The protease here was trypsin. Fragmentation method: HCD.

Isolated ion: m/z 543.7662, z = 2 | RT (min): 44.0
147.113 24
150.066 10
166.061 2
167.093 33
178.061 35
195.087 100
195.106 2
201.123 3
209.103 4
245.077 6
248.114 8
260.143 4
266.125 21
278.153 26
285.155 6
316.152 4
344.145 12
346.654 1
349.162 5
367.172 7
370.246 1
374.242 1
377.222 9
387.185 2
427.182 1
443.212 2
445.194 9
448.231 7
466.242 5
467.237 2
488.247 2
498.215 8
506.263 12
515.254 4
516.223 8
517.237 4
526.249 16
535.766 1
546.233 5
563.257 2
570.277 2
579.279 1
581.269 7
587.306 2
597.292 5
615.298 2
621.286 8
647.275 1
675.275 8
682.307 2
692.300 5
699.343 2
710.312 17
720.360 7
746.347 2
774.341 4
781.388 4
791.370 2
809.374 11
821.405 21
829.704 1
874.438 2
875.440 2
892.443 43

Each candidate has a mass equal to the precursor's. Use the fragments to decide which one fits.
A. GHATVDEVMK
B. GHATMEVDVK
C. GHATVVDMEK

Candidate A: GHATVDEVMK.

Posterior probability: 99%
Fragment ions: 147.113: y1; 167.093: a2; 195.087: b2; 201.123: int. TV; 209.103: int. HA; 245.077: int. DE; 248.114: b3-H2O; 260.143: y2-H2O; 266.125: b3; 278.153: y2; 316.152: int. TVD; 344.145: int. VDE; 346.654: b7-H2O 2+; 349.162: b4-H2O; 367.172: b4; 377.222: y3; 387.185: int. ATVD; 443.212: int. VDEV; 445.194: int. TVDE; 448.231: b5-H2O; 466.242: b5; 506.263: y4; 515.254: y9 2+; 563.257: b6-H2O; 581.269: b6; 621.286: y5; 692.300: b7-H2O; 710.312: b7; 720.360: y6; 781.388: a8; 791.370: b8-H2O; 809.374: b8; 821.405: y7; 874.438: y8-H2O; 892.443: y8